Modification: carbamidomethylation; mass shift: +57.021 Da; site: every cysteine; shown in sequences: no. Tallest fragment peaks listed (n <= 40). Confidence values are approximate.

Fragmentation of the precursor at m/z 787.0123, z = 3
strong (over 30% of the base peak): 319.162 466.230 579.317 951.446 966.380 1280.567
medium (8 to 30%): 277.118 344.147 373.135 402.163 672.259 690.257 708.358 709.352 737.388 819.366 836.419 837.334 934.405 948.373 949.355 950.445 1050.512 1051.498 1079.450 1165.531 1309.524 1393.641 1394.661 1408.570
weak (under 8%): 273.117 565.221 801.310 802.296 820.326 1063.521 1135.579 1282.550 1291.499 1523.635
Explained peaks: b3 = 273.117, int. FE = 277.118, y3 = 319.162, int. LDD = 344.147, int. DQE = 373.135, b4 = 402.163, y4 = 466.230, y5 = 579.317, b8-H2O = 672.259, b8 = 690.257, y6 = 708.358, b9-NH3 = 820.326, y7 = 836.419, b9 = 837.334, y8-NH3 = 934.405, b10-H2O = 948.373, b10-NH3 = 949.355, y8 = 951.446, b10 = 966.380, y9 = 1050.512, b11 = 1079.450, y10 = 1165.531, y11 = 1280.567, b13-H2O = 1291.499, b13 = 1309.524, y12 = 1393.641, b14 = 1408.570, b15 = 1523.635
Best candidate: SQGESGGSFELDDVDQELFDGK (0.99)
PTMs: none | Elemental formula: C99H147N25O42 | Calculated mass: 2358.0135 Da | Mass error: +0.6 ppm | Explained intensity: 85% | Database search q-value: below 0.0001 | Protein match: Ribosomal protein L32p (MXAN_4774, Q1D337) | Protein's organism: Myxococcus xanthus | Neutral mass: 2358.015 Da

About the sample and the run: Biological source: Myxococcus xanthus DK 1622. Sample conditions: strain: DK1622 background; material: cells. Cleavage enzyme: trypsin. Precursors were fragmented using HCD; instrument: Orbitrap Exploris 480.